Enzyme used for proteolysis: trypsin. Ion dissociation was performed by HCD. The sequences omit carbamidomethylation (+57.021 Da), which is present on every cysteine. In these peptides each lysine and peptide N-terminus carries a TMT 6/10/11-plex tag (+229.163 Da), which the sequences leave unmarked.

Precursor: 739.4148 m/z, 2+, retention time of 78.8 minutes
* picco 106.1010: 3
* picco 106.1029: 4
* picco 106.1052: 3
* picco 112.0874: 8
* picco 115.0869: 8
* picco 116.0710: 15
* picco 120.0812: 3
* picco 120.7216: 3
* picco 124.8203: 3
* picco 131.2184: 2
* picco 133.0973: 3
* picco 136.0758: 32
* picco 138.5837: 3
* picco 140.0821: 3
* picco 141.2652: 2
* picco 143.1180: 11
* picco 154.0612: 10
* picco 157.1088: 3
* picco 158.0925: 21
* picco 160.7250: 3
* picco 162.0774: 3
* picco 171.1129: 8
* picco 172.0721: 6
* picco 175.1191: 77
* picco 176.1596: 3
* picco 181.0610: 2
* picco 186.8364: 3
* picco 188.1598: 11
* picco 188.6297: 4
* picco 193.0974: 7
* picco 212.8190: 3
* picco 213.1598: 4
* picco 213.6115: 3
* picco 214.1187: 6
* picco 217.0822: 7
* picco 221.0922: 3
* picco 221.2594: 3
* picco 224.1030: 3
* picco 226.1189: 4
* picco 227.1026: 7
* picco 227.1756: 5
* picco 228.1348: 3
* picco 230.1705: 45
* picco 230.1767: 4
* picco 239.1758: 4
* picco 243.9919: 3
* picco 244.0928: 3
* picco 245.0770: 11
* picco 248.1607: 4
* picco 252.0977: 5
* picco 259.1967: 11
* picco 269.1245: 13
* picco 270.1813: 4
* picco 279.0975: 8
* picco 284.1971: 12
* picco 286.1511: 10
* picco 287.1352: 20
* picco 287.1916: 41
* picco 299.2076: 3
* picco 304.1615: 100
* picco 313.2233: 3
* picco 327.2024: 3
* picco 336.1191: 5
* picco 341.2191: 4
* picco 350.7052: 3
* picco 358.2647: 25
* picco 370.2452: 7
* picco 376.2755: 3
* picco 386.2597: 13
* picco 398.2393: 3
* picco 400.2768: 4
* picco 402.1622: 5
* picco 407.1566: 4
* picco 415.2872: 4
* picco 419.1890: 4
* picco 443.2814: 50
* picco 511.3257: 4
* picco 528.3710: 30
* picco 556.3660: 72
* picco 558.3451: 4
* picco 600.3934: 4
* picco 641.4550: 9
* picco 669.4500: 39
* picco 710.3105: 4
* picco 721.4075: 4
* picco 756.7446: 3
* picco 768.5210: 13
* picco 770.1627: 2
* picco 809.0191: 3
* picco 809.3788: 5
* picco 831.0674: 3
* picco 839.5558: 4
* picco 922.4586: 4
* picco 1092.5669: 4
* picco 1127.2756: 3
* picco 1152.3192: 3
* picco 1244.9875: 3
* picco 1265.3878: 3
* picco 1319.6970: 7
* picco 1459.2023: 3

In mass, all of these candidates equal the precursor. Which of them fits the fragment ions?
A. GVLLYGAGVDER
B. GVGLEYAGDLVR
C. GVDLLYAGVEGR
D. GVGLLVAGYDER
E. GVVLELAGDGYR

Option D: GVGLLVAGYDER.

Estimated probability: 0.99
Interpreted peaks:
| m/z | ion |
|---|---|
| 304.16 | y2 |
| 175.12 | y1 |
| 556.37 | b4 |
| 443.28 | b3 |
| 230.17 | whole tag |
| 287.19 | b1 |
| 669.45 | b5 |
| 136.08 | Imm-Y |
| 528.37 | a4 |
| 358.26 | a2 |
| 158.09 | y1-NH3 |
| 287.14 | y2-NH3 |
| 768.52 | b6 |
| 386.26 | b2 |
| 284.20 | internal GLL |
| 259.20 | a1 |
| 143.12 | internal GL-CO |
| 245.08 | internal DE |
| 286.15 | y2-H2O |
| 641.46 | a5 |
| 112.09 | Imm-R-NH3 |
| 279.10 | internal YD |
| 171.11 | internal GL |
| 193.10 | internal GY-CO |
| 217.08 | internal DE-CO |
| 809.38 | y7 |
| 336.12 | internal GYD |
| 402.16 | y3-NH3 |
| 227.18 | internal LL |
| 213.16 | internal LV |
| 710.31 | y6 |
| 407.16 | internal AGYD |
| 839.56 | b7 |
| 415.29 | a3 |
| 419.19 | y3 |
| 922.46 | y8 |
| 341.22 | internal LVAG |
| 1092.57 | y10 |
| 270.18 | internal VGL |
| 221.09 | internal GY |
| 228.13 | internal VAG |
| 157.11 | y1-H2O |